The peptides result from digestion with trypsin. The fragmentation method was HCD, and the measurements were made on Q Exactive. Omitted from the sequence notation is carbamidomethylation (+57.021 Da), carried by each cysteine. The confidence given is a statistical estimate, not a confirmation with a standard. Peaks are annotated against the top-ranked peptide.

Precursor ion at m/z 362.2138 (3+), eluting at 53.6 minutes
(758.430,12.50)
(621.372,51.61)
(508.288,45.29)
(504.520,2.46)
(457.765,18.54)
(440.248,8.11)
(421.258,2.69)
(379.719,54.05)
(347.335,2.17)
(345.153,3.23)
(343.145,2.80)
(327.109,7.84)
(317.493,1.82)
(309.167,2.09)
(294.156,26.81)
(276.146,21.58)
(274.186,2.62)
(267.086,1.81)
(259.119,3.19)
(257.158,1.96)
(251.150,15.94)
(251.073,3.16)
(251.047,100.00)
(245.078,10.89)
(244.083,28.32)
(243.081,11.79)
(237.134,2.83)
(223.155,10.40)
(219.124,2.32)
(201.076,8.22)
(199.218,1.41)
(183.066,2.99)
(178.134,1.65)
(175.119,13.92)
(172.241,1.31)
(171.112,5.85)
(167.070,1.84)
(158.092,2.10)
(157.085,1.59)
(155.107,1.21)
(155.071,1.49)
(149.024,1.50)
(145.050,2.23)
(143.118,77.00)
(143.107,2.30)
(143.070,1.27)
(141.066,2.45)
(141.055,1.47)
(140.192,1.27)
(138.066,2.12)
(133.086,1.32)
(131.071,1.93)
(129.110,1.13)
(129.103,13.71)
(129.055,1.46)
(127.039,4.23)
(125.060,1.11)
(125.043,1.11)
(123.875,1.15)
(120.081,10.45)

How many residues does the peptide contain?
Residues: 10.

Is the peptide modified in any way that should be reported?
No.

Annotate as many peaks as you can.
175.119 y1+ +R; 274.186 y2+ +V; 421.258 y3+ +F; 508.288 y4+ +S; 621.372 y5+ +L; 758.430 y6+ +H; 379.719 y6++; 457.765 y8++ +GV; 171.112 b2+ +GL; 158.092 y1-NH3+; 257.158 y2-NH3+; 143.118 a2+; 223.155 internal-HL-CO; 237.134 internal-VH; 251.150 internal-HL; 294.156 internal-GVH; 120.081 F immonium

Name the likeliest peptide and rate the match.
GLGVHLSFVR [confident, 99%]

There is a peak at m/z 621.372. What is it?
m/z 621.372 = y5+; the last 5 residues (LSFVR), charge 1+.

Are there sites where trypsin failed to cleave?
Missed cleavages: none.

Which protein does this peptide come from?
ADP-ribosylation factor GTPase-activating protein 1 (ARFGAP1, Q8N6T3), residues 51 to 60.